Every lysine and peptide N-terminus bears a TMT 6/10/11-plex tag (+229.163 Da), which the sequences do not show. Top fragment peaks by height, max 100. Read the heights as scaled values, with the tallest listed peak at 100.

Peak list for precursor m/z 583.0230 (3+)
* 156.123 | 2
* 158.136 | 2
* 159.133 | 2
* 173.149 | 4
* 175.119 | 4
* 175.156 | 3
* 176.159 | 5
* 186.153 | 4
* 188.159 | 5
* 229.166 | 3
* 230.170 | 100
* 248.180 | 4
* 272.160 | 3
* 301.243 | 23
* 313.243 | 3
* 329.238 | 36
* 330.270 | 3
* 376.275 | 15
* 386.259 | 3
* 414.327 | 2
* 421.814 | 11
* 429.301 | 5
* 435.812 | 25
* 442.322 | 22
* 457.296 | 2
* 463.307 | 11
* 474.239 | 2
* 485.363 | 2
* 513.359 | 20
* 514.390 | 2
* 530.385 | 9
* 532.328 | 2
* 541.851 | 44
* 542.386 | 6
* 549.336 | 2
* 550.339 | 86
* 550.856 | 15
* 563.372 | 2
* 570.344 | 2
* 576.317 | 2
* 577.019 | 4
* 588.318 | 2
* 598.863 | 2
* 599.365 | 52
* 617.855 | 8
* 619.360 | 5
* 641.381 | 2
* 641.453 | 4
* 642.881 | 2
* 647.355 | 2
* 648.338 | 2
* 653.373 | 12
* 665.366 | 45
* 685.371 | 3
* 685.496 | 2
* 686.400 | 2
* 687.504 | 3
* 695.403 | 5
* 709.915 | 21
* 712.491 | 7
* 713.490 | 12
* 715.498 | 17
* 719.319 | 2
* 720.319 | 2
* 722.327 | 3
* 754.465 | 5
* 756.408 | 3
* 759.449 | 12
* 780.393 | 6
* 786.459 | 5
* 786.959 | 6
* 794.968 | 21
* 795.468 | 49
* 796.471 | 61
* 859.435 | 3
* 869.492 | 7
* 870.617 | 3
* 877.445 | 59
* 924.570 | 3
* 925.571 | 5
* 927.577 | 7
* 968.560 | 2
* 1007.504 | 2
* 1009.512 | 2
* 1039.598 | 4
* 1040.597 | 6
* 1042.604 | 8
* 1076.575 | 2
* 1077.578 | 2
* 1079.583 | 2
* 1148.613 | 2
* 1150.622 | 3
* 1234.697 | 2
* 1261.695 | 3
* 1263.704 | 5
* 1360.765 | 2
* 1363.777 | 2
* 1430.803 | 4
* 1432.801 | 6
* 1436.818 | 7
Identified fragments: 376.28 is y1, 463.31 is y2, 550.34 is y3, 665.37 is y4, 780.39 is y5, 877.45 is y6, 1234.70 is y7, 617.86 is y7(2+), 653.37 is y8(2+), 709.92 is y9(2+), 329.24 is b1, 442.32 is b2, 513.36 is b3, 870.62 is b4, 435.81 is b4(2+), 541.85 is b6(2+), 599.37 is b7(2+), 642.88 is b8(2+), 686.40 is b9(2+), 532.33 is y3-H2O, 647.36 is y4-H2O, 648.34 is y4-NH3, 859.44 is y6-H2O, 301.24 is a1, 414.33 is a2, 485.36 is a3, 577.02 is precursor-H2O(3+), 429.30 is internal AK, 542.39 is internal LAK, 570.34 is internal KPD, 641.38 is internal AKPD, 685.37 is internal KPDD, 230.17 is intact tag
Suggested sequence: VLAKPDDSSK
Reliability: secure
Modifications: only the fixed ones; Elemental formula: C69[13C]12H138N15[15N]3O23; Theoretical neutral mass: 1746.0496 Da; Intensity explained: 60%; Bond coverage: 9 of 9; Protein's organism: Drosophila melanogaster; Measured neutral mass: 1746.047 Da; Order not fixed by the main ion series: none

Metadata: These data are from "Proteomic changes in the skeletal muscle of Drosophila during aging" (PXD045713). This sample is of Drosophila melanogaster origin. Sample conditions: run type: fraction series; strain: w1118; material: thorax (skeletal muscle), male; mixed conditions: age 1 week and 8 weeks; fraction: 1. Digest: trypsin. Measured on Orbitrap Fusion (HCD).